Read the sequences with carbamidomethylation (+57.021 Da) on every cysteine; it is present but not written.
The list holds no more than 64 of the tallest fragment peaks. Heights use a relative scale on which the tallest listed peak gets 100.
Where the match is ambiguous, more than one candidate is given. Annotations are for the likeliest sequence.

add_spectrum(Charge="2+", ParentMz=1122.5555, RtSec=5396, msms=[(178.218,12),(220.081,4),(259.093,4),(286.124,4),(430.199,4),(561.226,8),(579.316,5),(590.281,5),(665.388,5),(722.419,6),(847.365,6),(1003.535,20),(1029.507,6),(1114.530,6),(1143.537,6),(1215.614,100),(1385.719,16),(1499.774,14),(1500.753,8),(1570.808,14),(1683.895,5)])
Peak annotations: y6 (722.419), y9 (1003.535), y11 (1215.614), y13 (1385.719), y14 (1499.774), y15 (1570.808), y16 (1683.895), b5 (561.226), b10 (1029.507), b3-H2O (286.124)
Best match: MTAQELANGIPDSGHLYASIR
Confidence: 90%
Intensity explained: 75%
Backbone bonds with an ion: 7 of 20
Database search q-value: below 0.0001
Precursor neutral mass: 2243.096 Da
Residues whose order the peaks leave open: M1-E5, G9-I10, P11-D12, S13-H15, L16-R21

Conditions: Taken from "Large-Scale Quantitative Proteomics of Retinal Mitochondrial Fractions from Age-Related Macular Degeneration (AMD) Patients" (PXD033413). The biological material was derived from Homo sapiens. Experimental condition: material: retinal pigment epithelium, organelle-enriched fraction; clinical group: early AMD (Minnesota Grading System stage 2). Enzyme: trypsin. Which instrument? Orbitrap Fusion Lumos.